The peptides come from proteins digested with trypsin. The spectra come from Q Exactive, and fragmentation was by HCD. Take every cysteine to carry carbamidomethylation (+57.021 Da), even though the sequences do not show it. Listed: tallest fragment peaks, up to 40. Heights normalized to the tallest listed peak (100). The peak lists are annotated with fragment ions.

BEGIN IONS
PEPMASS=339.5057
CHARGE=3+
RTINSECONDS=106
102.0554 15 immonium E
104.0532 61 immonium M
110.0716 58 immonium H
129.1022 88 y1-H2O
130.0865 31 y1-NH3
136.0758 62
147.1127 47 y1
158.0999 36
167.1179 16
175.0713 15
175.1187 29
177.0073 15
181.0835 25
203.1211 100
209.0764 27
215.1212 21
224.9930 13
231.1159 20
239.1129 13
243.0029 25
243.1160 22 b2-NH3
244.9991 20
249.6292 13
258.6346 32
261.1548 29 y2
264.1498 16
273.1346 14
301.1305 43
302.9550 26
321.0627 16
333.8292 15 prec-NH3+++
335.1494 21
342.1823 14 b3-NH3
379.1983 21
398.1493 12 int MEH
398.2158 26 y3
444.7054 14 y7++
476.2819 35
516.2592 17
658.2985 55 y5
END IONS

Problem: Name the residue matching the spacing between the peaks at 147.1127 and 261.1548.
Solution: Subtraction gives 114.0421, which matches the residue mass of asparagine (N) (114.0429).

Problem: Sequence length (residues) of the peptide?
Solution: Length: 8 residues.

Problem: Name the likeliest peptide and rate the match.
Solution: KMVMEHNK
How sure: 0.99

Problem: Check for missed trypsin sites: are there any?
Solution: 1; cleavage was missed after K1.